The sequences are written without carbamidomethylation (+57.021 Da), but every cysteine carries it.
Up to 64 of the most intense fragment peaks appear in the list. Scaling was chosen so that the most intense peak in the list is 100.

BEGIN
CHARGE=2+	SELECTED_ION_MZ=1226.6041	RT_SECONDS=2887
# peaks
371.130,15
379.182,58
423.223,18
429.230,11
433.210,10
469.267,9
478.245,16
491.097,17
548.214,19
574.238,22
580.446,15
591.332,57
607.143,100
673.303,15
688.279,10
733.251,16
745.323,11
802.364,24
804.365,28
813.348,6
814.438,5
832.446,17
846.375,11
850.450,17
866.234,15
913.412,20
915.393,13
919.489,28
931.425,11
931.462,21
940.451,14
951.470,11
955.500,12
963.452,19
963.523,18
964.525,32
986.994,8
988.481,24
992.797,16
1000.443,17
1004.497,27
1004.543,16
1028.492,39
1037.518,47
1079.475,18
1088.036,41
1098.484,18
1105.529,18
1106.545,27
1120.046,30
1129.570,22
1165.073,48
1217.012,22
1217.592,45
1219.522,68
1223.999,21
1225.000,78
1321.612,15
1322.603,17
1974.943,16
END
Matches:
#1 VTSASATGESLTSEQQNGLLVTTAS [90%]
Modified residues: none
Elemental formula: C100H170N28O43
Theoretical neutral mass: 2451.1977 Da
Error: -1.6 ppm
Bond coverage: 7 of 24
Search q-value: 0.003
Stretches of unproven order: V1-E9, S10-L11, S13-E14, Q15-L19, T22-S25
Identified fragments: y4 379.18, y6 591.33, p-H2O²⁺ 1217.59, b9 804.37, b11 1004.50, b12 1105.53, b20 1974.94, y5 478.25, b14 1321.61

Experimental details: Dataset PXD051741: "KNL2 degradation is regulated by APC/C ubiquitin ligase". Sample from Arabidopsis thaliana. Sample details: extract: IgG bead affinity purification, in-gel tryptic digest. Protease used: trypsin. Run on maXis.